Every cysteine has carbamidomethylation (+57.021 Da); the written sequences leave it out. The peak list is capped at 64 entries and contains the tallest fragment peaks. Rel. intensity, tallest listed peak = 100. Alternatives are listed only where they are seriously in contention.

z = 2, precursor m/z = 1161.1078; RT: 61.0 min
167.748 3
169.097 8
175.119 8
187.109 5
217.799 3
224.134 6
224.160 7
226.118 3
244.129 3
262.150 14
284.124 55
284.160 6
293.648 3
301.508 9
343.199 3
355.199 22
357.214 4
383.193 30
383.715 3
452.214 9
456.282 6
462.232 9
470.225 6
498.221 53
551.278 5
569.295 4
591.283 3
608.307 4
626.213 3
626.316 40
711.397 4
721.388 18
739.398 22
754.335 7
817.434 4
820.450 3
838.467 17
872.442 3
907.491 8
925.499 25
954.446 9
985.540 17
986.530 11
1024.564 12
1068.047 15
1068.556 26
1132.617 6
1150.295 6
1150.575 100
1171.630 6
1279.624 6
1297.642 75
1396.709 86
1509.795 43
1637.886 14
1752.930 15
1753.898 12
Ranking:
#1 SVPADVDKIVFPVSIYEAESR (99%)
Mods: none
Monoisotopic mass: 2320.1951 Da
Cleavages seen: 16 of 20
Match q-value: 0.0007
Organism: Streptomyces peucetius
Precursor neutral mass: 2320.201 Da
Specificity: one end was not made by the enzyme
Order not shown by the fragments: S1-V2, P12-V13, S14-I15, A18-E19
Labelled peaks:
- y1, 175.119
- y2, 262.150
- y4, 462.232
- y5, 591.283
- y6, 754.335
- y8, 954.446
- y10, 1150.575
- y11, 1297.642
- y12, 1396.709
- y13, 1509.795
- y14, 1637.886
- y15, 1752.930
- y19++, 1068.047
- b2, 187.109
- b3, 284.160
- b4, 355.199
- b5, 470.225
- b6, 569.295
- b9, 925.499
- b10, 1024.564
- b11, 1171.630
- y11-H2O, 1279.624
- b2-H2O, 169.097
- b5-H2O, 452.214
- b6-H2O, 551.278
- b9-H2O, 907.491
- internal DK, 244.129
- internal PAD, 284.124
- internal VDK, 343.199
- internal DKI, 357.214
- internal VPAD, 383.193
- internal VDKI, 456.282
- internal PADVD, 498.221
- internal PADVDK, 626.316
- y19++ isotope, 1068.556

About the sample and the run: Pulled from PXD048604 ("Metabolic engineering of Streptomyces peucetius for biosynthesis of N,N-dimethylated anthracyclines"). In terms of species, the sample is from Streptomyces peucetius subsp. caesius. The enzyme used for digestion was trypsin. Acquired on Q Exactive HF with HCD.